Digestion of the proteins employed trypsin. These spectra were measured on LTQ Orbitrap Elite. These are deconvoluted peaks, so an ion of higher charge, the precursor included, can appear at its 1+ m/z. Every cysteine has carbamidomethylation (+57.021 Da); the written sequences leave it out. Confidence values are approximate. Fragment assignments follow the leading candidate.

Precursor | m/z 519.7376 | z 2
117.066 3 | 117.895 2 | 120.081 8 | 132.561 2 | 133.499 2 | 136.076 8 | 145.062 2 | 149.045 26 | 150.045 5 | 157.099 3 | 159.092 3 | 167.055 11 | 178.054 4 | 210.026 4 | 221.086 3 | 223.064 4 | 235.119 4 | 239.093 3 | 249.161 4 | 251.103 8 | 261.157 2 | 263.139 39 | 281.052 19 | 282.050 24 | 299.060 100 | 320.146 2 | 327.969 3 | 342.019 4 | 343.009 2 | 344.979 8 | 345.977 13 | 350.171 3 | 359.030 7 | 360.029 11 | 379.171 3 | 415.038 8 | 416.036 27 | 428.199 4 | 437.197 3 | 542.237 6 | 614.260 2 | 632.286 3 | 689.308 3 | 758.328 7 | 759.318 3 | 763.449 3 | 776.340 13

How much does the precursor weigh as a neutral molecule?
It is 1037.461 Da, since (m/z − 1.00728) × 2 gives that value.

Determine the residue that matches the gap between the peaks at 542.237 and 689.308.
The residue matching the gap of 147.071 is phenylalanine (F), residue mass 147.068.

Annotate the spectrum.
117.066 -> a(2), 120.081 -> immonium F, 136.076 -> immonium Y, 145.062 -> b(2), 263.139 -> y(2), 350.171 -> y(3), 379.171 -> b(4), 428.199 -> b(8)-18(2+), 437.197 -> b(8)(2+), 542.237 -> b(5), 632.286 -> int. PHYFS, 689.308 -> b(6), 758.328 -> b(7)-18, 776.340 -> b(7)

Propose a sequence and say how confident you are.
GSPHYFSPF
Est. probability: 99%

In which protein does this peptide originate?
Serine/arginine-rich splicing factor 9 (SRSF9, Q13242), residues 210 to 218.

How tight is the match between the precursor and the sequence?
That is an error of 0.0 ppm, since the calculated m/z is 519.7376.